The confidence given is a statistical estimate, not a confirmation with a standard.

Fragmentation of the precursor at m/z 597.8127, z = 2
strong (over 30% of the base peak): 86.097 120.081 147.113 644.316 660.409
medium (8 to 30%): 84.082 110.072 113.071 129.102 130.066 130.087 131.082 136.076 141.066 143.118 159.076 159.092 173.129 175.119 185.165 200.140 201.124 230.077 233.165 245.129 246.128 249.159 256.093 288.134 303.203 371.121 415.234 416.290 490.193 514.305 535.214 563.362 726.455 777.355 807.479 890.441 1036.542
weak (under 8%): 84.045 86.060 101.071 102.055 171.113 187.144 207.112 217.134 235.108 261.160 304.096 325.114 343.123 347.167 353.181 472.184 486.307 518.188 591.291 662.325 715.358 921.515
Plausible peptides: {"GTDNFPFLGVK": 0.99}
Calculated mass: 1193.6081 Da; Error: +2.3 ppm; Backbone bonds with an ion: 8 of 10; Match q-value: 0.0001; Residues whose order the peaks leave open: G1-T2, G9-V10
Fragment ions:
660.409  y6
120.081  imm F
86.097  imm L/I
147.113  y1
129.102  y1-H2O
131.082  a2
159.076  b2
303.203  y3
233.165  internal FL-CO
141.066  b2-H2O
807.479  y7
230.077  internal DN
130.087  y1-NH3
416.290  y4
256.093  b3-H2O
84.082  imm K-NH3
1036.542  y9
143.118  internal LG-CO
245.129  internal FP
514.305  internal PFLGV
415.234  internal PFLG
563.362  y5
371.121  b4-NH3
535.214  b5
261.160  internal FL
171.113  internal LG
217.134  internal FP-CO
921.515  y8
518.188  b5-NH3

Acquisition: Protease for the digest: trypsin.